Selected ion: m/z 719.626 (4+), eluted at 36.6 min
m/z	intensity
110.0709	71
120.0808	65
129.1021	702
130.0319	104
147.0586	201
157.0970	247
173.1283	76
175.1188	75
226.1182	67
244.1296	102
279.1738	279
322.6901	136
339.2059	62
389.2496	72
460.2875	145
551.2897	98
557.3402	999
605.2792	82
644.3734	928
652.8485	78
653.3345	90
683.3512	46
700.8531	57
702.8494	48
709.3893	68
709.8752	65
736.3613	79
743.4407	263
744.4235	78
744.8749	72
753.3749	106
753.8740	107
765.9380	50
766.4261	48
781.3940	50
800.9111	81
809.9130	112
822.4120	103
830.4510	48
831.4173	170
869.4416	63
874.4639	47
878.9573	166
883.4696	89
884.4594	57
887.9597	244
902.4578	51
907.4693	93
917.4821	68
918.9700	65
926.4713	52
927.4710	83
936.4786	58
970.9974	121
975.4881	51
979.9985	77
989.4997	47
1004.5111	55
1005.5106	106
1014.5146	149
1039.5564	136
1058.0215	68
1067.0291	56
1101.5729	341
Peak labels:
175.1188: y1
389.2496: y3
460.2875: y4
557.3402: y5
279.1738: y5 2+
644.3734: y6
322.6901: y6 2+
743.4407: y7
917.4821: y8
1004.5111: y9
1101.5729: y10
551.2897: y10 2+
918.9700: y17 2+
157.0970: b2
244.1296: b3
926.4713: b9
1039.5564: b10
831.4173: b16 2+
887.9597: b17 2+
936.4786: b18 2+
979.9985: b19 2+
1067.0291: b20 2+
226.1182: b3-H2O
339.2059: b4-H2O
822.4120: b16-H2O 2+
878.9573: b17-H2O 2+
970.9974: b19-H2O 2+
1058.0215: b20-H2O 2+
129.1021: a2
110.0709: Imm-H
120.0808: Imm-F
Best match: GVSLFDGLHIPESHATLPSC(+71.04)VSPATIR 90%
PTMs: propionamide on C20
Elemental formula: C127H203N35O39S
Calculated monoisotopic mass: 2874.4698 Da
Explained intensity: 70%
Backbone bonds with an ion: 14 of 26
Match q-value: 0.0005
From protein: Enolase C-terminal domain-containing protein (Amuc_1816, B2UN23)
Position in protein: 82-108
Organism: Akkermansia muciniphila
Order not shown by the fragments: G1-V2, L4-H9, P11-T16, T25-I26

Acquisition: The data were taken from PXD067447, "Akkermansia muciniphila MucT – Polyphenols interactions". Source organism: Akkermansia muciniphila ATCC BAA-835. Sample details: strain: MucT (ATCC BAA-835); material: cells; medium: basal medium; treatment: vehicle control; time: 12 h. The peptides result from digestion with trypsin. Fragment spectra were generated by HCD and measured on Orbitrap Exploris 480.